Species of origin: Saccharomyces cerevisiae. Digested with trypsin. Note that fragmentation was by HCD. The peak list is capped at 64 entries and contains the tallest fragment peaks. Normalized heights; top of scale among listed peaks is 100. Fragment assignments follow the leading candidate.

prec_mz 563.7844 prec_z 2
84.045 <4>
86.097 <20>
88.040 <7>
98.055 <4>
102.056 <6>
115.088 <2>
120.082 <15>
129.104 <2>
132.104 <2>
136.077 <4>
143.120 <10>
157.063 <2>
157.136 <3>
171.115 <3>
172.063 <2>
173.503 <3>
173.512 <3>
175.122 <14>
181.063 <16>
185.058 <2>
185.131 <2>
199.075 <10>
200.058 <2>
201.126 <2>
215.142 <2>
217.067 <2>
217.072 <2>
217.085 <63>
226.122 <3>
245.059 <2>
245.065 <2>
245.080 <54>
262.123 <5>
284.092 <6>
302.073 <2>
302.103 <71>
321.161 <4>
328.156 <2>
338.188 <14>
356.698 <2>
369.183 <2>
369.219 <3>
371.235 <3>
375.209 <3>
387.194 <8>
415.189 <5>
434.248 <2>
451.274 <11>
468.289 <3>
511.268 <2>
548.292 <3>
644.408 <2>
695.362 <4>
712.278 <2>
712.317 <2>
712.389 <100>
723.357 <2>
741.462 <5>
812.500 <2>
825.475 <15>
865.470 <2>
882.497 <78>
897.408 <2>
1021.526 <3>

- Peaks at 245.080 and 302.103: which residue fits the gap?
  They sit 57.023 apart, and that matches glycine (G) (residue mass 57.021).

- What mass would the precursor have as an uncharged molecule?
  Taking the proton mass 1.00728 off the m/z and then multiplying by 2 gives 1125.554 Da.

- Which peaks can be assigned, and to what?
  175.122 y1 +R, 338.188 y2 +Y, 451.274 y3 +L, 712.389 y5 +FN, 356.698 y5(2+), 825.475 y6 +L, 882.497 y7 +G, 245.080 b2 +DE, 302.103 b3 +G, 415.189 b4 +L, 321.161 y2-17, 434.248 y3-17, 548.292 y4-17, 695.362 y5-17, 865.470 y7-17, 284.092 b3-18, 88.040 a1, 217.085 a2, 387.194 a4, 143.120 internal-GL-28, 171.115 internal-GL, 262.123 internal-FN, 375.209 internal-LFN, 84.045 Imm-E-18, 86.097 Imm-L/I, 102.056 Imm-E, 120.082 Imm-F, 136.077 Imm-Y

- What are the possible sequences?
  DEGLFNLYR, probability 0.99

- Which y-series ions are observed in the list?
  y1, y2, y3, y5, y6 and y7.

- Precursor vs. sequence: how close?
  A theoretical m/z of 563.7800 puts the error at +7.8 ppm.

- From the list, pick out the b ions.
  b2, b3 and b4.

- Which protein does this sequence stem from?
  Mitochondrial GTP/GDP carrier protein 1 (GGC1, P38988), residues 164 to 172.